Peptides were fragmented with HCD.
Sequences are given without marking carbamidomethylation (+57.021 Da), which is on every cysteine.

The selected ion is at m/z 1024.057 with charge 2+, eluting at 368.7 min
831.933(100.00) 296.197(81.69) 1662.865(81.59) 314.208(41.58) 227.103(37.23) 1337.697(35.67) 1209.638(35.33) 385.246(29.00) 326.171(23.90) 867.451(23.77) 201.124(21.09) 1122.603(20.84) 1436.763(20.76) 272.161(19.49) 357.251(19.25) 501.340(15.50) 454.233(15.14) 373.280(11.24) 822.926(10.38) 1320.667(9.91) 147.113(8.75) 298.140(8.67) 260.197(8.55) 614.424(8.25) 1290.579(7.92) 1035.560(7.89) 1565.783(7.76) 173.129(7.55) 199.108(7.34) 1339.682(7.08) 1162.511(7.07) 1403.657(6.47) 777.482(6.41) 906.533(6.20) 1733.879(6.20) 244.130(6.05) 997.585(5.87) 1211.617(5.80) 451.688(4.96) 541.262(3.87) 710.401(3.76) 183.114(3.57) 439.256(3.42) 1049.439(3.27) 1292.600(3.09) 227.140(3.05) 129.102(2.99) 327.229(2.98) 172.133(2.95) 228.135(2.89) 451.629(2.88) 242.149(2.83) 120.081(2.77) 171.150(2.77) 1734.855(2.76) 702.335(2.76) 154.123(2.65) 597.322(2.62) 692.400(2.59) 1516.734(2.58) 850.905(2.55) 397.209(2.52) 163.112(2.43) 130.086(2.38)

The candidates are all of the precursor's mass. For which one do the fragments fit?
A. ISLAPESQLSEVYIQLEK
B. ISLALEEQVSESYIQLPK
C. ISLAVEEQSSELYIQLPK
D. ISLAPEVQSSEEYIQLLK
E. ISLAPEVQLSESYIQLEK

D, peptide ISLAPEVQSSEEYIQLLK.

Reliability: confident, 99%
Explained peaks:
831.933 → y14²⁺
296.197 → b3-H2O
1662.865 → y14
314.208 → b3
227.103 → int PE
1337.697 → y11
1209.638 → y10
385.246 → b4
326.171 → int PEV
867.451 → y15²⁺
201.124 → b2
1122.603 → y9
1436.763 → y12
272.161 → int SLA
357.251 → a4
501.340 → y4
454.233 → int PEVQ
373.280 → y3
822.926 → y14-H2O²⁺
1320.667 → y11-NH3
147.113 → y1
298.140 → int APE
260.197 → y2
614.424 → y5
173.129 → a2
199.108 → int PE-CO
777.482 → y6
906.533 → y7
1733.879 → y15
541.262 → int PEVQS
710.401 → b7
183.114 → b2-H2O
129.102 → y1-H2O
228.135 → int VQ
242.149 → int IQ
692.400 → b7-H2O
397.209 → int APEV
130.086 → y1-NH3